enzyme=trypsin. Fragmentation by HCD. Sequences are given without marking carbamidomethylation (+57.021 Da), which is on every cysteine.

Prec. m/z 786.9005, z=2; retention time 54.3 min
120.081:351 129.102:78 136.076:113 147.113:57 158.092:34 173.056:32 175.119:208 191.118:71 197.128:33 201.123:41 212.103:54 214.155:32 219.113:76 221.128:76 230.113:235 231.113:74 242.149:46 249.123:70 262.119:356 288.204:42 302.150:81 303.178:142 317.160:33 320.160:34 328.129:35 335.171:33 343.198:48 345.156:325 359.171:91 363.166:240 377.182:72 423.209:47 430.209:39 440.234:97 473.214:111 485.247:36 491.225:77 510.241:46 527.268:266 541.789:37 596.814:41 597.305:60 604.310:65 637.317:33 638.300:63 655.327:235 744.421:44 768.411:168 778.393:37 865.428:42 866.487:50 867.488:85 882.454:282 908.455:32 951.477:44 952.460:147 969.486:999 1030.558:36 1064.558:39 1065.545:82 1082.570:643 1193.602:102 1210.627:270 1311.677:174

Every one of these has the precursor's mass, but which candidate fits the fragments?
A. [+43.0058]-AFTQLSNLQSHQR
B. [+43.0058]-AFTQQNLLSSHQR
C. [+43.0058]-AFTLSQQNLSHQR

Option A. b and y ions matched in the spectrum: 17 for A, 11 for B and 9 for C.

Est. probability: 99%
Peak identities: 120.081 is imm. F, 158.092 is y1-17, 175.119 is y1, 201.123 is int. LS, 212.103 is int. TQ-18, 214.155 is int. QL-28, 221.128 is int. FT-28, 230.113 is int. TQ, 231.113 is int. FT-18, 242.149 is int. QL, 249.123 is int. FT, 262.119 is b2, 303.178 is y2, 335.171 is a3, 343.198 is int. TQL, 345.156 is b3-18, 359.171 is int. FTQ-18, 363.166 is b3, 377.182 is int. FTQ, 423.209 is y3-17, 440.234 is y3, 473.214 is b4-18, 485.247 is y8^2, 491.225 is b4, 510.241 is y4-17, 527.268 is y4, 541.789 is y9^2, 596.814 is y10-18^2, 597.305 is y10-17^2, 604.310 is b5, 637.317 is y5-18, 638.300 is y5-17, 655.327 is y5, 768.411 is y6, 865.428 is y7-17, 882.454 is y7, 951.477 is y8-18, 952.460 is y8-17, 969.486 is y8, 1064.558 is y9-18, 1065.545 is y9-17, 1082.570 is y9, 1193.602 is y10-17, 1210.627 is y10, 1311.677 is y11